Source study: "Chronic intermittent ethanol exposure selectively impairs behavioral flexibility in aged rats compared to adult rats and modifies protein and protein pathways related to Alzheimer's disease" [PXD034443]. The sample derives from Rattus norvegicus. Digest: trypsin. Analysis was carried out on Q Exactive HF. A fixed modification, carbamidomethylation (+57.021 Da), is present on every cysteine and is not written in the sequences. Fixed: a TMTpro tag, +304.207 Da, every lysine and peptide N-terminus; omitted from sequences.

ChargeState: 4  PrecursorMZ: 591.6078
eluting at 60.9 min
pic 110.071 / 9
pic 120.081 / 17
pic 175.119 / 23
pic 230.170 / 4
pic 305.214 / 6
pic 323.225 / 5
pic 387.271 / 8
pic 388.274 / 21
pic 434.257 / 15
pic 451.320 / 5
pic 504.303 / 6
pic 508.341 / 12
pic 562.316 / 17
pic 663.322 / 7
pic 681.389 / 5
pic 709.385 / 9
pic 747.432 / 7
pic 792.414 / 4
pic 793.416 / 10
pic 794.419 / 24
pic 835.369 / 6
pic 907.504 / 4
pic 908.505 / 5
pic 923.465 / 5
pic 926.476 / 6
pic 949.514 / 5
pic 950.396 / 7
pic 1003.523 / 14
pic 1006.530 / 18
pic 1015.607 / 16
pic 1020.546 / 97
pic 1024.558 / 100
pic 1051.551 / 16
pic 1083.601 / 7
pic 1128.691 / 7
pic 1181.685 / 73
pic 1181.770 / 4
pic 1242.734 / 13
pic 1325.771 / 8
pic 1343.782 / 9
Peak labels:
451.320 y1 +K
508.341 y2 +G
1015.607 b3 +KYD
1128.691 b4 +I
1242.734 b5 +N
1343.782 b6 +T
1325.771 b6-H2O
305.214 cleaved tag
Best candidate: KYDINTVNVTVGK
Confidence: 90%
Not ruled out: n/a
Modifications: only the fixed ones | Molecular formula: C88[13C]21H182N20[15N]6O30 | Error: -0.9 ppm | Cleavages seen: 6 of 12 | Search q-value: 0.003 | Observed mass: 2362.402 Da